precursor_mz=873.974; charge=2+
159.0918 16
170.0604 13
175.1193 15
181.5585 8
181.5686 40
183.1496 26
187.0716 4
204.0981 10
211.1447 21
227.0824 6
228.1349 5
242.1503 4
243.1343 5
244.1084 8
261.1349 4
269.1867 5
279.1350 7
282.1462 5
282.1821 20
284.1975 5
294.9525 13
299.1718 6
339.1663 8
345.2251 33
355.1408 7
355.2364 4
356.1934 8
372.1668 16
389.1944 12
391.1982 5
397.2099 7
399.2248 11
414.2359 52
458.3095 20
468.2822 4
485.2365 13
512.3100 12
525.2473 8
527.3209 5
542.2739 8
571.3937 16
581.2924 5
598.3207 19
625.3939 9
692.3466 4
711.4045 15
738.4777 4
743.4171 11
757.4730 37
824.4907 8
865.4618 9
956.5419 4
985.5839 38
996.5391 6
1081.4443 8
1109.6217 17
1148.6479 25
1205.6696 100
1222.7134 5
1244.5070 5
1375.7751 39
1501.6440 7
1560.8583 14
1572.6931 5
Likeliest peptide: WGQK[Acetyl]GYLDWLLGLR
Est. probability: 0.99
Modifications: acetylation on K4
Elemental formula: C84H123N21O20
Monoisotopic mass: 1745.9253 Da
Explained intensity: 50%
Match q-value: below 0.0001
Organism: Saccharomyces cerevisiae
Labelled peaks:
159.0918 16 immonium W
170.0604 13 ?
175.1193 15 y1
181.5585 8 ?
181.5686 40 ?
183.1496 26 ?
187.0716 4 ?
204.0981 10 ?
211.1447 21 ?
227.0824 6 ?
228.1349 5 int. K[Acetyl]G
242.1503 4 ?
243.1343 5 ?
244.1084 8 b2
261.1349 4 ?
269.1867 5 ?
279.1350 7 ?
282.1462 5 ?
282.1821 20 ?
284.1975 5 int. LLG
294.9525 13 ?
299.1718 6 int. QK[Acetyl]
339.1663 8 ?
345.2251 33 y3
355.1408 7 b3-NH3
355.2364 4 ?
356.1934 8 int. GQK[Acetyl]
372.1668 16 b3
389.1944 12 ?
391.1982 5 int. K[Acetyl]GY
397.2099 7 ?
399.2248 11 ?
414.2359 52 ?
458.3095 20 y4
468.2822 4 ?
485.2365 13 ?
512.3100 12 ?
525.2473 8 b4-NH3
527.3209 5 ?
542.2739 8 b4
571.3937 16 y5
581.2924 5 ?
598.3207 19 ?
625.3939 9 ?
692.3466 4 ?
711.4045 15 ?
738.4777 4 ?
743.4171 11 y12-H2O^2+
757.4730 37 y6
824.4907 8 ?
865.4618 9 prec-NH3^2+
956.5419 4 ?
985.5839 38 y8
996.5391 6 ?
1081.4443 8 ?
1109.6217 17 ?
1148.6479 25 y9
1205.6696 100 y10
1222.7134 5 ?
1244.5070 5 ?
1375.7751 39 y11
1501.6440 7 ?
1560.8583 14 y13
1572.6931 5 ?

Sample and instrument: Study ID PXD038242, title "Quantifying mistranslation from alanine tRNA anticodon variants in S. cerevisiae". Sample: Saccharomyces cerevisiae. The sample: material: cells; medium: medium lacking leucine and uracil. Digested with trypsin. MS2 spectra: HCD, acquired on Orbitrap Eclipse.